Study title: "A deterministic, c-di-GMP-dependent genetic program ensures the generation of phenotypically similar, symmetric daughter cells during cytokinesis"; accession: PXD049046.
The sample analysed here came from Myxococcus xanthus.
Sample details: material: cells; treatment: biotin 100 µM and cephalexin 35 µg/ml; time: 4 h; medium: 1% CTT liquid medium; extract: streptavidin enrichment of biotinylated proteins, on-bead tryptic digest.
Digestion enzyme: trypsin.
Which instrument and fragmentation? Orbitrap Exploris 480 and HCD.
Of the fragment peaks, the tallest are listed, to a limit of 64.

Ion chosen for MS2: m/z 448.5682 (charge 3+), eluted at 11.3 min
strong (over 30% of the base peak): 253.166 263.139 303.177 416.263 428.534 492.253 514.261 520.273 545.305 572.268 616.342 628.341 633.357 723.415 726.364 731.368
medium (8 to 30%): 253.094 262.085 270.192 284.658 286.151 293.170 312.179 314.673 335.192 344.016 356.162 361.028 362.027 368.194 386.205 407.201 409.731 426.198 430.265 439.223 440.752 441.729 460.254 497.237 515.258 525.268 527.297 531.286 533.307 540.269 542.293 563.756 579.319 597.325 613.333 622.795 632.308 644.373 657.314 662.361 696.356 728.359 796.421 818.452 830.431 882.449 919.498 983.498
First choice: ADKAQVDAELQR 99%
Molecular formula: C55H94N18O21 | Monoisotopic mass: 1342.6841 Da | Cleavages seen: 8 of 11 | Source protein: 1,4-alpha-glucan branching enzyme GlgB (glgB, Q1D654) | Residues: 5-16 | Observed mass: 1342.683 Da | Specificity: one end was not made by the enzyme | Order not shown by the fragments: A1-D2, K3-A4, Q11-R12
Annotated peaks:
303.177 → y2+
416.263 → y3+
545.305 → y4+
616.342 → y5+
731.368 → y6+
830.431 → y7+
579.319 → y10++
386.205 → b4+
514.261 → b5+
613.333 → b6+
728.359 → b7+
286.151 → y2-NH3+
527.297 → y4-H2O+
368.194 → b4-H2O+
497.237 → b5-NH3+